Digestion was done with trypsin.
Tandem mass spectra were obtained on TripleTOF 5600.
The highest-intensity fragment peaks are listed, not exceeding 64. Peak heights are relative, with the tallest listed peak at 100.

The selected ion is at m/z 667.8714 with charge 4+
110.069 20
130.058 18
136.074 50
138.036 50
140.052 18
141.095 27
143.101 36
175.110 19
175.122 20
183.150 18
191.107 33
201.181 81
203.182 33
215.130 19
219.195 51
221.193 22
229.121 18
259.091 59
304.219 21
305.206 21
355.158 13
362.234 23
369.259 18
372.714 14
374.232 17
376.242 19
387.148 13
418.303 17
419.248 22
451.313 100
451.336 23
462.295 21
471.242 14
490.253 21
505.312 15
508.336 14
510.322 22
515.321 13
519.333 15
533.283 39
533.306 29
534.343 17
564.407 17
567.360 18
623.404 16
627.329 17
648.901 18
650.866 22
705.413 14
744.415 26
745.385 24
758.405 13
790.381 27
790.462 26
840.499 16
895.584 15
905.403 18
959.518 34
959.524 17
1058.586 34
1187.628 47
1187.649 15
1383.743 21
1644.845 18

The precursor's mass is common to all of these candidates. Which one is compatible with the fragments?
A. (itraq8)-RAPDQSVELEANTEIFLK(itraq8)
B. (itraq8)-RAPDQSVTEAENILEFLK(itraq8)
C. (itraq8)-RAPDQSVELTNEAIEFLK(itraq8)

C, namely (itraq8)-RAPDQSVELTNEAIEFLK(itraq8).

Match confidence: confident
Assignments:
372.714,b4²⁺
451.313,y1
515.321,b2-NH3
564.407,y2
650.866,b9²⁺
758.405,b11²⁺
840.499,y4
959.518,b6
1058.586,b7
1187.628,b8
1383.743,b10-H2O
1644.845,b12